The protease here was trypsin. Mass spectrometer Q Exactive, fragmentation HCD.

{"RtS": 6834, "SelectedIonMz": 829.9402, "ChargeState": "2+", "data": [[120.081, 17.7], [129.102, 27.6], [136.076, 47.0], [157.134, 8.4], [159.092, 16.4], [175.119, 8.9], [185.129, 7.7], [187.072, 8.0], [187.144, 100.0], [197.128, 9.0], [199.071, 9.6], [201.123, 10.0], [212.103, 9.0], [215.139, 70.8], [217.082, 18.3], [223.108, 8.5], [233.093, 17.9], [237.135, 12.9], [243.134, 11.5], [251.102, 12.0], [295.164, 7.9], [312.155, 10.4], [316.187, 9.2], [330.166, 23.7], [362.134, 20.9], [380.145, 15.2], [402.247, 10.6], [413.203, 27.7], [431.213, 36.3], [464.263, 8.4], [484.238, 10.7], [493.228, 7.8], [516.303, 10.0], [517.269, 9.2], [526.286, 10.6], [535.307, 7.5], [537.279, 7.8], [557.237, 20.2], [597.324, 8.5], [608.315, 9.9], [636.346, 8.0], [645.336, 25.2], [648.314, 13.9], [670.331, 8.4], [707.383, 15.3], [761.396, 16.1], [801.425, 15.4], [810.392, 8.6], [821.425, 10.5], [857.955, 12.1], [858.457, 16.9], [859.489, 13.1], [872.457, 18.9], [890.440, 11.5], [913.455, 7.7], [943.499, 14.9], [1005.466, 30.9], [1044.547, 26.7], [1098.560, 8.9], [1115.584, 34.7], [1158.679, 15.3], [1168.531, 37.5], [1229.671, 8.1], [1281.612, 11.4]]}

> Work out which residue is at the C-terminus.
L/I (leucine or isoleucine).

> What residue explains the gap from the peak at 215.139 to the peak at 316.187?
Spacing 101.048 -> threonine (T), residue mass 101.048.

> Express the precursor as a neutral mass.
Multiplying (m/z − 1.00728) by 2 gives a neutral mass of 1657.866 Da.

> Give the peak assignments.
136.076 Y immonium, 157.134 IA-CO internal, 185.129 IA internal, 187.144 a2, 197.128 b2-H2O, 199.071 TD-H2O internal, 215.139 b2, 217.082 TD internal, 237.135 VH internal, 295.164 y2, 312.155 LTD-H2O internal, 316.187 b3, 330.166 LTD internal, 413.203 b4-H2O, 431.213 b4, 526.286 b5-H2O, 597.324 b6-H2O, 645.336 y5, 801.425 y7, 821.425 p-NH3++, 858.457 b9, 872.457 y8, 943.499 y9, 1044.547 y10, 1098.560 y11-NH3, 1115.584 y11

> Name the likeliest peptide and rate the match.
TLTDIATAAGVHVNYL
Certainty: high

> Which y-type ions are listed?
y2, y5, y7, y8, y9, y10 and y11.